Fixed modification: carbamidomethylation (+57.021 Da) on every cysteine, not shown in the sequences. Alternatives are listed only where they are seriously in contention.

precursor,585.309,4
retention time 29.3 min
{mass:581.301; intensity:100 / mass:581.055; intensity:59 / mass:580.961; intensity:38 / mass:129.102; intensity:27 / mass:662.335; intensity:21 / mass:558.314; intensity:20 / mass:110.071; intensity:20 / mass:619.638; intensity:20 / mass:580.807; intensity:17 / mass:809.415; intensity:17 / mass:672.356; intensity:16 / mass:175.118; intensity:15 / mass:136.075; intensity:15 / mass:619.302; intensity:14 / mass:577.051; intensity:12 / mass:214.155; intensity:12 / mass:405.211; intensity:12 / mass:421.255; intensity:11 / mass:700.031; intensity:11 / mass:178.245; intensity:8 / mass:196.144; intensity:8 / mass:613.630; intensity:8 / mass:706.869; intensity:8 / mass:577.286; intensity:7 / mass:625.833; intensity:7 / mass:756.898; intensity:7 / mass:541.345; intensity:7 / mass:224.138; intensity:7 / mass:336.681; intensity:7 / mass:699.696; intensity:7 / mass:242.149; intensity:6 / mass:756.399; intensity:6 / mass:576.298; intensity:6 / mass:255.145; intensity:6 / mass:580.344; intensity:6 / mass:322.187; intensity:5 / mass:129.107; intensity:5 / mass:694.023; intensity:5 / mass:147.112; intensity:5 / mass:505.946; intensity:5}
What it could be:
#1 QLLKDNRVDANYVHNHVFR (99%)
PTMs: none
Bonds covered: 9 of 18
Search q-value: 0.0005
Measured neutral mass: 2337.207 Da
Interpreted peaks: 175.118 [y1]; 322.187 [y2]; 421.255 [y3]; 558.314 [y4]; 672.356 [y5]; 336.681 [y5²⁺]; 809.415 [y6]; 405.211 [y6²⁺]; 580.961 [y14³⁺]; 619.302 [y15³⁺]; 699.696 [y17³⁺]; 242.149 [b2]; 224.138 [b2-H2O]; 580.344 [b5-H2O]; 625.833 [b11-NH3²⁺]; 706.869 [b12-H2O²⁺]; 756.399 [b13-H2O²⁺]; 756.898 [b13-NH3²⁺]; 214.155 [a2]; 580.807 [parent-H2O⁴⁺]; 581.055 [parent-NH3⁴⁺]; 110.071 [imm. H]; 136.075 [imm. Y]; 581.301 [parent-NH3⁴⁺+i]; 619.638 [y15³⁺+i]; 700.031 [y17³⁺+i]

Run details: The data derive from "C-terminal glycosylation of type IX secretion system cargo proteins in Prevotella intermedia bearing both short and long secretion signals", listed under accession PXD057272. Sample: Prevotella intermedia ATCC 25611 = DSM 20706. Experimental condition: strain: ATCC 25611; medium: brain-heart infusion and tryptic soy broth with hemin, vitamin K and cysteine; time: 24 h growth. The proteins had been digested by trypsin. Acquired on Orbitrap Fusion Lumos.